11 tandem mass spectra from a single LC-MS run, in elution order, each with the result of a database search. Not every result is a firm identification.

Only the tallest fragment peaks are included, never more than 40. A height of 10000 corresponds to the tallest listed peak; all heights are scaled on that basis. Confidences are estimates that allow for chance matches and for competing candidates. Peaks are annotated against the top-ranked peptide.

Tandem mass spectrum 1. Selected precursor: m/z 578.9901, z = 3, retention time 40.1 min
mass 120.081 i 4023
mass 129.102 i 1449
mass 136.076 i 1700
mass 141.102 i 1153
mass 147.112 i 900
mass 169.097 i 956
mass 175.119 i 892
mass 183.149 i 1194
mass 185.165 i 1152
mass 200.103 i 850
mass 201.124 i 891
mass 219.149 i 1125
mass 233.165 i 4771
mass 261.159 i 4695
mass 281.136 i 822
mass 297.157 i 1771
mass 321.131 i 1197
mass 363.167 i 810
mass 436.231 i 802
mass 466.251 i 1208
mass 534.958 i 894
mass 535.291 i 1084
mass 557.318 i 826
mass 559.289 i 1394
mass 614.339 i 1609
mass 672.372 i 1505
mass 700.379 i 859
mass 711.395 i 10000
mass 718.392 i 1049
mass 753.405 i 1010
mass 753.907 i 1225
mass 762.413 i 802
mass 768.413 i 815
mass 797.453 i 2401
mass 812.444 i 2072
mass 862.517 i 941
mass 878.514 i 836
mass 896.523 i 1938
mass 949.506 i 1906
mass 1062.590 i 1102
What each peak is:
175.119: y1
557.318: y4
614.339: y5
711.395: y6
812.444: y7
949.506: y8
1062.590: y9
762.413: y13++
672.372: b6
466.251: y8-H2O++
753.405: y13-H2O++
753.907: y13-NH3++
183.149: a2
141.102: int. PA-CO
169.097: int. PA
200.103: int. AQ
297.157: int. PAQ
363.167: int. AQY
559.289: int. PAQYV
136.076: Y immonium
Peptide call: LPAQYVIHTPGPVWR as its M+1 isotope
Certainty: very strong
Mods: none
Protein: Macro domain protein (ANACAC_00961, B0MC18)
Protein positions: 67-81

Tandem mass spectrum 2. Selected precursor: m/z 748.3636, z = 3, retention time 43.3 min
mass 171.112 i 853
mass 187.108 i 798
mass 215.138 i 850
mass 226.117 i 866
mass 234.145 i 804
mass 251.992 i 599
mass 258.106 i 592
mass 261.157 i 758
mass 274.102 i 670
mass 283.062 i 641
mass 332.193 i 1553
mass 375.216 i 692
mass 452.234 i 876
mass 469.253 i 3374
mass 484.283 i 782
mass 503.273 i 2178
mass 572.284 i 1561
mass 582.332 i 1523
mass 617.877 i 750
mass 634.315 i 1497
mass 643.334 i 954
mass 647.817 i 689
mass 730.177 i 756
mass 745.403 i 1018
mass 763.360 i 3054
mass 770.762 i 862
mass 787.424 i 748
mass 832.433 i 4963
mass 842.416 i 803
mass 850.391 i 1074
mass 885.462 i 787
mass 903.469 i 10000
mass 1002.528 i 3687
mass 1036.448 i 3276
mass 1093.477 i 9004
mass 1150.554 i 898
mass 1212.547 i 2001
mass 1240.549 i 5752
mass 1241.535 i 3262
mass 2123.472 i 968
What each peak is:
261.157: y3
332.193: y4
469.253: y5
582.332: y6
745.403: y7
832.433: y8
903.469: y9
452.234: y9++
1002.528: y10
375.216: b3
503.273: b4
634.315: b5
763.360: b6
850.391: b7
1036.448: b9
1093.477: b10
1240.549: b11
187.108: y2-NH3
885.462: y9-H2O
1212.547: a11
171.112: int. VA
274.102: int. SAD
Peptide call: RFAQMESADGFVASYIHAGGK as its M+1 isotope
Certainty: very strong
Mods: none
Protein: Elongation factor Ts (tsf, B0MDL8)
Protein positions: 144-164

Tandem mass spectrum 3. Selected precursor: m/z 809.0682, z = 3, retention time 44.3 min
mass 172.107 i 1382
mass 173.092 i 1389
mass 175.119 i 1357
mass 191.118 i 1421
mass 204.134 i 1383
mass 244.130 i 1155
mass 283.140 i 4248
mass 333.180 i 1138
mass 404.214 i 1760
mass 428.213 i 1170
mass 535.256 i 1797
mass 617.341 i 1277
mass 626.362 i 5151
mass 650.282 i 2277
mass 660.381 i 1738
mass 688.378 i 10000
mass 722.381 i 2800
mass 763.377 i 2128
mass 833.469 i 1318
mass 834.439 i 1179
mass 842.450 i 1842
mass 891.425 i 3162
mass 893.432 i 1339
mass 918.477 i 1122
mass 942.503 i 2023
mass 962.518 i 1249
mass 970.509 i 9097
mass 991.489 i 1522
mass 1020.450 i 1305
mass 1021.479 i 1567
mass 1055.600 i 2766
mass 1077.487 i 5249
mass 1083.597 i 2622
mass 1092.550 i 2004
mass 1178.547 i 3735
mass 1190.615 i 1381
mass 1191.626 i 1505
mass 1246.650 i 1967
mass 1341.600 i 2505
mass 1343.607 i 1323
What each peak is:
204.134: y2
333.180: y3
404.214: y4
535.256: y5
650.282: y6
891.425: y9
1077.487: y11
1178.547: y12
1341.600: y13
617.341: b5
688.378: b6
842.450: b8
970.509: b9
1083.597: b10
1246.650: b11
660.381: a6
1055.600: a10
283.140: int. PGQ
Peptide call: AREFIAPGQIYTGEGALDMAEGK as its M+1 isotope
Certainty: very strong
Mods: none
Protein: Alcohol dehydrogenase, iron-dependent (ANACAC_03488, B0MIN3)
Protein positions: 2-24

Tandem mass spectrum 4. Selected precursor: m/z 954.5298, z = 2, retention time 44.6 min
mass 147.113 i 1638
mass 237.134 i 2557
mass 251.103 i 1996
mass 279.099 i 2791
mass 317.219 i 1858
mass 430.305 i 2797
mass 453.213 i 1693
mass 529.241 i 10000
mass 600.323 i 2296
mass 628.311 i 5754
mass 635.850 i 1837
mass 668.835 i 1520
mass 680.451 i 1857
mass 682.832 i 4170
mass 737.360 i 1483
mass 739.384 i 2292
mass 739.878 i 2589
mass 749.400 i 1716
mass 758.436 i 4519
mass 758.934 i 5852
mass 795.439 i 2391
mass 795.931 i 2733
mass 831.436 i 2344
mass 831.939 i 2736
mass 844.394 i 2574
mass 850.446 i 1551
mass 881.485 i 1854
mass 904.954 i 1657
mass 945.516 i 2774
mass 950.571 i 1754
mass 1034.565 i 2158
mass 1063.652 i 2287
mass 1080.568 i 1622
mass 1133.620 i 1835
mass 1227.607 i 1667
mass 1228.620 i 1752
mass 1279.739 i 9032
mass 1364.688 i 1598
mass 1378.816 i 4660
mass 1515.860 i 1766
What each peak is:
147.113: y1
317.219: y3
430.305: y4
680.451: y6
950.571: y9
1063.652: y10
1279.739: y12
1378.816: y13
1515.860: y14
758.436: y14++
279.099: b2
529.241: b4
628.311: b5
844.394: b7
1227.607: b11
682.832: b12++
739.384: b13++
795.931: b14++
831.436: b15++
251.103: a2
945.516: prec-NH3++
237.134: int. HV
453.213: int. HVTD
758.934: y14++ iso1
831.939: b15++ iso1
1228.620: b11 iso1
Peptide call: DYIHVTDLAQAHILAVK as its M+1 isotope
Certainty: very strong
Mods: none
Protein: UDP-glucose 4-epimerase (galE, B0MBH8)
Protein positions: 223-239

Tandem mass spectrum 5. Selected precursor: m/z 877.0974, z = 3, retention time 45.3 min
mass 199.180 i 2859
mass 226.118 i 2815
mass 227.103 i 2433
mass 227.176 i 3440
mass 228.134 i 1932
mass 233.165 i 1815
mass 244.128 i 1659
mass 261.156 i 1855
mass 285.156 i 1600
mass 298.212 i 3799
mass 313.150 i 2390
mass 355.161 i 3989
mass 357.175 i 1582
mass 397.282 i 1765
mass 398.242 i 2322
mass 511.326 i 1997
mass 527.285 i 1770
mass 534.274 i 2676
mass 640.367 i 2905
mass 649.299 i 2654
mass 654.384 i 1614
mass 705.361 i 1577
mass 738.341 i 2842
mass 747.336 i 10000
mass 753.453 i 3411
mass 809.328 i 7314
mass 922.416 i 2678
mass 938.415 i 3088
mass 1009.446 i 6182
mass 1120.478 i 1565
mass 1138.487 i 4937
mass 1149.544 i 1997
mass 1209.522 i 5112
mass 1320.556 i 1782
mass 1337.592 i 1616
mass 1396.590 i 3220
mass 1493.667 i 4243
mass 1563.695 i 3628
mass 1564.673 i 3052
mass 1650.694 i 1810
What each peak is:
261.156: y2
534.274: y4
649.299: y5
809.328: y6
922.416: y7
1009.446: y8
1138.487: y9
1209.522: y10
1337.592: y11
938.415: y16++
227.176: b2
298.212: b3
397.282: b4
511.326: b5
753.453: b7
244.128: y2-NH3
1120.478: y9-H2O
1320.556: y11-NH3
199.180: a2
226.118: int. PQ
227.103: int. EP
228.134: int. NL
285.156: int. AVN
313.150: int. PQS
355.161: int. EPQ
357.175: int. NLE
398.242: int. IAVN
Peptide call: IIAVNLEPQSPEQAESLC[Carbamidomethyl]DC[Carbamidomethyl]LNK as its M+1 isotope
Certainty: very strong
Mods: carbamidomethylation on C18 and carbamidomethylation on C20
Protein: Uncharacterized protein (ANACAC_01980, B0MEI5)
Protein positions: 94-116

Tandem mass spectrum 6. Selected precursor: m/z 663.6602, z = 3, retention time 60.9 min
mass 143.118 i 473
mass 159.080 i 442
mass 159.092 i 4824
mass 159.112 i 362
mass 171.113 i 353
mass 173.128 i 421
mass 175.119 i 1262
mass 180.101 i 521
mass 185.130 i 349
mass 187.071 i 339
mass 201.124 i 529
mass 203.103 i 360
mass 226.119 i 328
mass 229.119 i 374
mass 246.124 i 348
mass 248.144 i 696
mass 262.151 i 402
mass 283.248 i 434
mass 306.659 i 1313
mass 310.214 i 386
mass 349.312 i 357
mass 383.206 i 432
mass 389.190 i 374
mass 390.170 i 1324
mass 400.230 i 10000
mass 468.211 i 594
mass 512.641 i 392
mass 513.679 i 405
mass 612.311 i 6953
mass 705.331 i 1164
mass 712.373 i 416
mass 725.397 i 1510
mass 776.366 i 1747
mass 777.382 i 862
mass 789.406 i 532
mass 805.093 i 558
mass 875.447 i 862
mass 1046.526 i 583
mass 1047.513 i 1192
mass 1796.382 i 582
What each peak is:
175.119: y1
400.230: y3
612.311: y5
306.659: y5++
725.397: y6
390.170: b3
705.331: b6
776.366: b7
875.447: b8
383.206: y3-NH3
712.373: b7-CH4SO
143.118: int. AV-CO
171.113: int. AV
226.119: int. PQ
159.092: W immonium
Peptide call: IM[Oxidation]ELMAAVDSWIPDPQR as its M+1 isotope
Certainty: strong
Mods: oxidation on M2
Protein: Elongation factor Tu (tuf, B0MHF0)
Protein positions: 191-207

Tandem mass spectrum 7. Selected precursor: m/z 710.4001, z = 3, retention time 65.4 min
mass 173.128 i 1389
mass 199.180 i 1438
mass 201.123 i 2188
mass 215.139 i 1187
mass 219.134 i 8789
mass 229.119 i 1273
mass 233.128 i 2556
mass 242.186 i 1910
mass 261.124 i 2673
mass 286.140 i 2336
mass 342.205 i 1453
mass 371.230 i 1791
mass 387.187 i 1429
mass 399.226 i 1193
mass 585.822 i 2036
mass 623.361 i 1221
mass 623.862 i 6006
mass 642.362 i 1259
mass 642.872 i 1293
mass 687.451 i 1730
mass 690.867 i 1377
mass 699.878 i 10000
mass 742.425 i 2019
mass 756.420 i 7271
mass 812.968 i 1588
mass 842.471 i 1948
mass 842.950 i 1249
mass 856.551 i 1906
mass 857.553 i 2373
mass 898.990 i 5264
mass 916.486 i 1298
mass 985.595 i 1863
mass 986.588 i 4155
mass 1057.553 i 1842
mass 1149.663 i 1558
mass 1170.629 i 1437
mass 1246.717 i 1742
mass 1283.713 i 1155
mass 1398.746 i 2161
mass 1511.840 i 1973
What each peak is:
219.134: y2
242.186: b2
371.230: b3
1057.553: b9
1170.629: b10
585.822: b10++
1283.713: b11
642.362: b11++
1398.746: b12
699.878: b12++
1511.840: b13
756.420: b13++
812.968: b14++
898.990: b16++
201.123: y2-H2O
690.867: b12-H2O++
215.139: int. LT
229.119: int. LD
286.140: int. IGD
342.205: int. ILD
387.187: int. KEE
399.226: int. DIIG
Peptide call: LKEAQTKEEILDIIGDLTV as its M+1 isotope
Certainty: very strong
Mods: none
Protein: Mannitol-specific phosphotransferase enzyme IIA component (ANACAC_02724, B0MGK6)
Protein positions: 126-144

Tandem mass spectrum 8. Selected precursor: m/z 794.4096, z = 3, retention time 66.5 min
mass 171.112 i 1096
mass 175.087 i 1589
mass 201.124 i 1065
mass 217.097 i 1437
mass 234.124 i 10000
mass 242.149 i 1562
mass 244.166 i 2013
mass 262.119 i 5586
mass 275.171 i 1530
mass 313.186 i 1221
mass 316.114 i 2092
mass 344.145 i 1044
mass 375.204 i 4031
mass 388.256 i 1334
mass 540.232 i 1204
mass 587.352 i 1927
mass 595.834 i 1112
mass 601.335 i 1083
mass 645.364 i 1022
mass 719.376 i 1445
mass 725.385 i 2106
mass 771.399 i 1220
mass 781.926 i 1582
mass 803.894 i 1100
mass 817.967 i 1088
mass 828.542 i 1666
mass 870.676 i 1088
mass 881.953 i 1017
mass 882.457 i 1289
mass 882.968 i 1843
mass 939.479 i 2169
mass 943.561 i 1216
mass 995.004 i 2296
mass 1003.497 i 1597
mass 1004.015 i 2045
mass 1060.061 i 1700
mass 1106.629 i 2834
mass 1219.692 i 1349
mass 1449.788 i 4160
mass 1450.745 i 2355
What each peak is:
275.171: y2
388.256: y3
587.352: y5
828.542: y7
943.561: y8
1106.629: y9
1219.692: y10
725.385: y12++
781.926: y13++
939.479: y16++
1003.497: y17++
1060.061: y18++
262.119: b2
375.204: b3
995.004: y17-NH3++
234.124: a2
242.149: int. LQ
313.186: int. LAQ
316.114: int. DEA
344.145: int. IDD
Peptide call: NFLQDEAIDDLYDKLAQLQK as its M+1 isotope
Certainty: very strong
Mods: none
Protein: Mannitol-specific phosphotransferase enzyme IIA component (mtlA, B0MBD8)
Protein positions: 436-455

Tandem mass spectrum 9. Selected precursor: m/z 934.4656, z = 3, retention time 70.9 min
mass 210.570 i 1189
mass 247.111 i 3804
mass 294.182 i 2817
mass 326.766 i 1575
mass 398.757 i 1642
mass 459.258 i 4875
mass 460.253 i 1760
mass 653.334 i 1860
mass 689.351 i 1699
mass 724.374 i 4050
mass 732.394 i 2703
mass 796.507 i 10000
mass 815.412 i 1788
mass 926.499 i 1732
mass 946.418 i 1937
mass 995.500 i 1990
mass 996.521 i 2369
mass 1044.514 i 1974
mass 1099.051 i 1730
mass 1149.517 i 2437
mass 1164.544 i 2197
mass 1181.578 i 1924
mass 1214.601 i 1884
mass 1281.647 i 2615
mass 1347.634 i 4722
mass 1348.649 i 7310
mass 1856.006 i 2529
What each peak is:
294.182: y2
653.334: y5
724.374: y6
1181.578: y11
689.351: b6
1347.634: b12
1164.544: y11-NH3
Peptide call: GFTFVHPFDDLAVATGQ[Deamidated]GTIAMDIFK as its M+2 isotope
Certainty: weak
Competing matches: GFTFVHPFDDLAVATGQGTIAMDIFK as its M+3 isotope, very weak
The 1 Da shift has two readings: isotope or deamidation.

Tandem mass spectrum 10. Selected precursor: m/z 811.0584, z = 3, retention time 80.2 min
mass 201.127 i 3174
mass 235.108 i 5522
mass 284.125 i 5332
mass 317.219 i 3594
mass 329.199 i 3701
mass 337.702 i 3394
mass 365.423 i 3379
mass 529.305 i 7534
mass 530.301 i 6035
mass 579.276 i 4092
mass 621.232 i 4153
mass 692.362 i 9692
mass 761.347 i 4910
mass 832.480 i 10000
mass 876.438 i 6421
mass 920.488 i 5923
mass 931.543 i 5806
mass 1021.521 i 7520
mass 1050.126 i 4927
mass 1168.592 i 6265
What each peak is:
317.219: y3
692.362: y6
1021.521: y9
1168.592: y10
761.347: b6
235.108: a2
284.125: int. PDA
Peptide call: DFLEQQLDC[Carbamidomethyl]IFTDIYPDAVK as its M+1 isotope
Certainty: strong
Mods: carbamidomethylation on C9
Protein: Hydroxymethylpyrimidine/phosphomethylpyrimidine kinase (thiD, B0MCA9)
Protein positions: 56-75

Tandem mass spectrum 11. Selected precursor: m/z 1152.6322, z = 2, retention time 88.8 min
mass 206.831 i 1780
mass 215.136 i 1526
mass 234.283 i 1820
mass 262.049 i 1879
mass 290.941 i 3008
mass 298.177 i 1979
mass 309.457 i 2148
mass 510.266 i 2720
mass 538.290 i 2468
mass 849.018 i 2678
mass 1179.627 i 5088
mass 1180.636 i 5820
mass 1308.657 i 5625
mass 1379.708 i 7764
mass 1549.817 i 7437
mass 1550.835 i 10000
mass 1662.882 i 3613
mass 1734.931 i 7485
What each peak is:
538.290: y4
1179.627: y11
1308.657: y12
1379.708: y13
1549.817: y15
1662.882: y16
1180.636: y11 iso1
Peptide call: IGIASQALGLAEGALEATVEYVK as its M+1 isotope
Certainty: strong
Mods: none
Protein: Acyl-CoA dehydrogenase, C-terminal domain protein (ANACAC_00253, B0M9N1)
Protein positions: 248-270

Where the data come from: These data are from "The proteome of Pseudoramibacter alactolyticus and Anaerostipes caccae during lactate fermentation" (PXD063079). Species listed for the study: Anaerostipes caccae and Pseudoramibacter alactolyticus. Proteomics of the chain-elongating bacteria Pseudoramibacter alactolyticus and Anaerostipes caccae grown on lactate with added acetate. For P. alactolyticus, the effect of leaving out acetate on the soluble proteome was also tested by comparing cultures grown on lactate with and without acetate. The sample: material: cells; time: mid-exponential phase. Protease used: trypsin. The instrument was Q Exactive, and the fragmentation method was HCD.